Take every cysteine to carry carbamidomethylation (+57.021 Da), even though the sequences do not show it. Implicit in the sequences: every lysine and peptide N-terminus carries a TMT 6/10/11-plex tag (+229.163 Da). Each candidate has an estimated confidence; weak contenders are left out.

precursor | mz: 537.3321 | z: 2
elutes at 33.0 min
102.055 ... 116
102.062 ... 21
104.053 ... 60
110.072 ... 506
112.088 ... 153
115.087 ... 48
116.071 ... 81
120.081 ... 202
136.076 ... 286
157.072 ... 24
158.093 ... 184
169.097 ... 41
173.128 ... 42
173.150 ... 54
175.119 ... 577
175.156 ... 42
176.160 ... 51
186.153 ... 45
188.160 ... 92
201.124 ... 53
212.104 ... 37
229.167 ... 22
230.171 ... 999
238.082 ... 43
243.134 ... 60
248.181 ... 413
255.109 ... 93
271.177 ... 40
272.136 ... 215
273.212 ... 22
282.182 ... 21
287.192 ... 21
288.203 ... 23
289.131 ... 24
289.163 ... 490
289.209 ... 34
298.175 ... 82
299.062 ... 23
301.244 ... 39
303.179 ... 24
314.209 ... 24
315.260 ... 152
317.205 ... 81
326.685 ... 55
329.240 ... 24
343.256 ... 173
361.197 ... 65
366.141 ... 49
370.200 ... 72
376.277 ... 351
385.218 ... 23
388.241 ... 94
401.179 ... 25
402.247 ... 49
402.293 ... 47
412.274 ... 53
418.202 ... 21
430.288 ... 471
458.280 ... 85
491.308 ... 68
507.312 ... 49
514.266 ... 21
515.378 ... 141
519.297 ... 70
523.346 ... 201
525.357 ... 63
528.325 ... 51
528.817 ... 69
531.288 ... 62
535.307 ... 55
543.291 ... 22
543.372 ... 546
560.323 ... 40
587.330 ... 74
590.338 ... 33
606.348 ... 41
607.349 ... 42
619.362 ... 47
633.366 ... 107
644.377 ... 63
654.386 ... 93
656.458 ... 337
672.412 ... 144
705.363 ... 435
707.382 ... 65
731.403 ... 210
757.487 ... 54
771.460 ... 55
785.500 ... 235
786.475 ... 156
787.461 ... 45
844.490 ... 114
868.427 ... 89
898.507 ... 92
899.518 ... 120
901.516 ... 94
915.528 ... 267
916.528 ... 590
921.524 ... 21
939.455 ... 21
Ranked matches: {"LSILENR": "confident"}
Mods: only the fixed ones
Calculated monoisotopic mass: 1072.6443 Da
Error: +4.9 ppm
Source protein: Laminin subunit alpha-5 (LAMA5, O15230)
Organism: Homo sapiens
Precursor neutral mass: 1072.650 Da
Residues whose order the peaks leave open: none
Peak labels:
ion	m/z
E immonium	102.055
R-NH3 immonium	112.088
y(1)-NH3	158.093
y(1)	175.119
intact tag	230.171
y(2)-NH3	272.136
y(2)	289.163
internal SIL	314.209
a(1)	315.260
b(1)	343.256
y(3)-NH3	401.179
a(2)	402.293
b(2)-H2O	412.274
y(3)	418.202
b(2)	430.288
y(4)-NH3	514.266
a(3)	515.378
b(3)-H2O	525.357
precursor-H2O++	528.325
precursor-NH3++	528.817
y(4)	531.288
b(3)	543.372
y(5)	644.377
b(4)	656.458
y(6)	731.403
b(5)	785.500

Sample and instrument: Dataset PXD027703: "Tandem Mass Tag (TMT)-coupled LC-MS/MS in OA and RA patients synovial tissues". Taxonomy: Homo sapiens. Experimental condition: run type: fraction series; material: synovial tissue; mixed groups: rheumatoid arthritis pools and osteoarthritis pools; extract: high pH reversed-phase peptide fraction. The proteins were cleaved with trypsin. Note that the data were acquired on Q Exactive with HCD fragmentation.